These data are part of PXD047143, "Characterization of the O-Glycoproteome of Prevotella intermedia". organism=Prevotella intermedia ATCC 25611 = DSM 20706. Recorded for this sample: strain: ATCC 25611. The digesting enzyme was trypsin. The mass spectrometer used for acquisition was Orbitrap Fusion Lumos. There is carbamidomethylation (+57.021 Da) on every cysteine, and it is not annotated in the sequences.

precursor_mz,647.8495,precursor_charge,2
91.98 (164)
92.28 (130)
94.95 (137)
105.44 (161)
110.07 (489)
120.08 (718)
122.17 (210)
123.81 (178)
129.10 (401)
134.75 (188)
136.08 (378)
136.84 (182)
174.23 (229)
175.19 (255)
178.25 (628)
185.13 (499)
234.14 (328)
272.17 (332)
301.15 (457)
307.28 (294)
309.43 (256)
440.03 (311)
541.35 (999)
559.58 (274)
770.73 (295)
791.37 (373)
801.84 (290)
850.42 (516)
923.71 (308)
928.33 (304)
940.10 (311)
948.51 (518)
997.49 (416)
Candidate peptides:
1) LALFAGFQNWK	good, 90%
PTMs: none
Monoisotopic mass: 1293.6870 Da
Bond coverage: 3 of 10
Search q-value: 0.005
Neutral mass: 1293.684 Da
Order taken from the database: L1-A2, A5-K11
Ion assignments:
mz,ion
850.42,y7
997.49,y8 +F
185.13,b2 +LA
129.10,y1-H2O
120.08,imm. F